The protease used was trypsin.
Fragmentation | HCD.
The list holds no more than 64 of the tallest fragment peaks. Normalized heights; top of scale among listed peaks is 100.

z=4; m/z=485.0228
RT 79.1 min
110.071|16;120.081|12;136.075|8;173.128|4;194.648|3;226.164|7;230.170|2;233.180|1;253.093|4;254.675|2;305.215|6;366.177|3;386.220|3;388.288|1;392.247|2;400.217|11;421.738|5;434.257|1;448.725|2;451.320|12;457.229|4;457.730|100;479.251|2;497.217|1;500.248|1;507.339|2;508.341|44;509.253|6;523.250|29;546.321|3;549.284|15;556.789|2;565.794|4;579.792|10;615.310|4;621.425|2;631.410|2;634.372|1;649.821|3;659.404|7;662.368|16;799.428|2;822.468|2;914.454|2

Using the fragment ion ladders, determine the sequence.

Precursor m/z = 485.0228, charge = 4+, neutral mass = 1936.062 Da.

y ions read from the C-terminal end; the starting point is water plus a proton (19.018):
y1 451.320: +432.302 = K(+304.21)
y2 508.341: +57.021 = G
y3 621.425: +113.084 = L/I
Step from the final y ion to the whole peptide (MH+): 1315.64 = an unread stretch

b series read N-terminus first; origin at a proton (1.007):
b1 434.257: +433.250 = E with the terminal +304.21
b2 549.284: +115.027 = D
b3 662.368: +113.084 = L/I
b4 799.428: +137.060 = H
b5 914.454: +115.026 = D

Given the precursor mass, the b ion at 914.454 and the y ion at 621.425 break bonds that are 402.20 apart: an unread stretch

Partial sequence: [TMTpro]-EDLHD[402.20 Da]LGK[TMTpro]. Each L may be isoleucine.

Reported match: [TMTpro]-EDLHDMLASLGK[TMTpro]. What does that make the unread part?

Gap 402.20 -> MLAS (402.194)
Total: 1936.058 Da calculated, 1936.062 Da from the precursor.

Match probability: 99%
Fragment matches: 457.730 (b5^2); 508.341 (y2); 523.250 (b6^2); 662.368 (b3); 110.071 (Imm-H); 549.284 (b2); 451.320 (y1); 400.217 (b4^2); 579.792 (b7^2); 226.164 (y1^2); 305.215 (tag ion); 253.093 (internal-HD); 615.310 (b8^2); 649.821 (b9-H2O^2); 366.177 (internal-DLH); 254.675 (y2^2); 914.454 (b5); 448.725 (b5-H2O^2); 621.425 (y3); 799.428 (b4); 497.217 (internal-LHDM); 634.372 (a3); 434.257 (b1)